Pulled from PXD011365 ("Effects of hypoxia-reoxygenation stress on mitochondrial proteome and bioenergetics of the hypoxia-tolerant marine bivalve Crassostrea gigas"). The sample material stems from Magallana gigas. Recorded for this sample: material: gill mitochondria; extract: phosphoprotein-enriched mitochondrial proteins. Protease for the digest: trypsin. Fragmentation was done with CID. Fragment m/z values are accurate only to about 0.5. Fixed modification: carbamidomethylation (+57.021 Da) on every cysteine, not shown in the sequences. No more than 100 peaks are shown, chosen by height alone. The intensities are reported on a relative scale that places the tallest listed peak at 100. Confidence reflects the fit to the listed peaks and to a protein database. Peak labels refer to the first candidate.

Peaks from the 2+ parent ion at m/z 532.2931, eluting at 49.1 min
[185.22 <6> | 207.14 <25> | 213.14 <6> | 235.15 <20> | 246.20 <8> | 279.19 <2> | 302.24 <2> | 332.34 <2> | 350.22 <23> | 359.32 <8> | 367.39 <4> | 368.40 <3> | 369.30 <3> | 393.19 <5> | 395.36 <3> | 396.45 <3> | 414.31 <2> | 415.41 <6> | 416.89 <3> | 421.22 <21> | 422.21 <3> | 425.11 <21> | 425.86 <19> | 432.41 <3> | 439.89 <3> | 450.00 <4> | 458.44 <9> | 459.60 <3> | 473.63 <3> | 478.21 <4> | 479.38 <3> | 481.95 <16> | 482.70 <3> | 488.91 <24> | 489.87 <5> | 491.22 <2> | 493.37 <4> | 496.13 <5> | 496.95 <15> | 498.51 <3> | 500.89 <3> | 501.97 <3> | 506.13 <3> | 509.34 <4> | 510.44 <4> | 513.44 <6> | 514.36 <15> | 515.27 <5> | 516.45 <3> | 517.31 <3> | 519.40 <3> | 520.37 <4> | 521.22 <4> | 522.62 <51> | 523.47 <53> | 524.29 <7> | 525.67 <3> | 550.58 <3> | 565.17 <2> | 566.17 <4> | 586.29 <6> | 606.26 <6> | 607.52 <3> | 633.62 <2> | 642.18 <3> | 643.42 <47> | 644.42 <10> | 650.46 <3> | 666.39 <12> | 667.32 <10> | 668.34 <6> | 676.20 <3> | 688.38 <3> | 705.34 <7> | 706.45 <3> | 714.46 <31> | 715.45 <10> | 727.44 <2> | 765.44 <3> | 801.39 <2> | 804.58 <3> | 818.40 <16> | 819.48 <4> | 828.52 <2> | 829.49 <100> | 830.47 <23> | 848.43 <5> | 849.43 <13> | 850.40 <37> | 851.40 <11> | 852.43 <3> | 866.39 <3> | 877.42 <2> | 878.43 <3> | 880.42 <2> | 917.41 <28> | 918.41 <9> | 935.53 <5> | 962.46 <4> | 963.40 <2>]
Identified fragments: 246.20 [y2 +VK], 359.32 [y3 +I], 458.44 [y4 +V], 643.42 [y6 +GQ], 714.46 [y7 +A], 829.49 [y8 +D], 496.95 [y9++ +Y], 235.15 [b2 +AY], 350.22 [b3 +D], 421.22 [b4 +A], 478.21 [b5 +G], 606.26 [b6 +Q], 705.34 [b7 +V], 818.40 [b8 +I], 917.41 [b9 +V], 688.38 [b7-NH3], 801.39 [b8-NH3], 207.14 [a2], 393.19 [a4], 523.47 [precursor-H2O++], 422.21 [b4 isotope], 459.60 [y4 isotope], 644.42 [y6 isotope], 706.45 [b7 isotope], 715.45 [y7 isotope], 819.48 [b8 isotope], 830.47 [y8 isotope], 918.41 [b9 isotope]
Candidate: AYDAGQVIVK
Confidence: 99%
Mods: none | Theoretical neutral mass: 1062.5710 Da | Explained intensity: 53% | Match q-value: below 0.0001 | Order taken from the database: none